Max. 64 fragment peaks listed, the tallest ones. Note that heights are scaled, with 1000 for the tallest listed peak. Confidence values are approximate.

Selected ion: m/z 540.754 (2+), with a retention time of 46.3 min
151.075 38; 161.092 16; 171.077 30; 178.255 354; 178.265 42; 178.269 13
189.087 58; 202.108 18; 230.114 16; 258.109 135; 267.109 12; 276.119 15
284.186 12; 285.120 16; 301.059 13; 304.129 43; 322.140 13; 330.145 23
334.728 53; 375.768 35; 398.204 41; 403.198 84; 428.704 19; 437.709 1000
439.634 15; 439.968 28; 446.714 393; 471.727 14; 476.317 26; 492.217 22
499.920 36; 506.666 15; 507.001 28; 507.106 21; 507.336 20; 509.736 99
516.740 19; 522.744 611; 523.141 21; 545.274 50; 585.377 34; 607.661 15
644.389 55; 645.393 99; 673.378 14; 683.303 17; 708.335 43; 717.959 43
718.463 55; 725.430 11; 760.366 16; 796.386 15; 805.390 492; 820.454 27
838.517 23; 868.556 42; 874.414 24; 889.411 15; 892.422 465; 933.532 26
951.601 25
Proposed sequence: STSPYFLEH, 0.99
Molecular formula: C50H69N11O16
Theoretical neutral mass: 1079.4924 Da
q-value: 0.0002
Neutral mass: 1079.493 Da
Residues the ladder does not order: S1-T2, E8-H9
Peak identities: 161.092 a2, 171.077 b2-H2O, 189.087 b2, 258.109 b3-H2O, 267.109 y2-H2O, 276.119 b3, 285.120 y2, 398.204 y3, 403.198 y6 2+, 437.709 y7-H2O 2+, 446.714 y7 2+, 545.274 y4, 683.303 b6, 708.335 y5, 796.386 b7, 805.390 y6, 874.414 y7-H2O, 892.422 y7

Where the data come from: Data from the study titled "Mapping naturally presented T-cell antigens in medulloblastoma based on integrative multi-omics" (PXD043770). Sample: Homo sapiens. Experimental condition: material: brain tumor tissue; clinical group: medulloblastoma; extract: HLA class I immunoprecipitation (W6/32). No protease was used to prepare these peptides. Which instrument and fragmentation? Orbitrap Fusion Lumos and CID.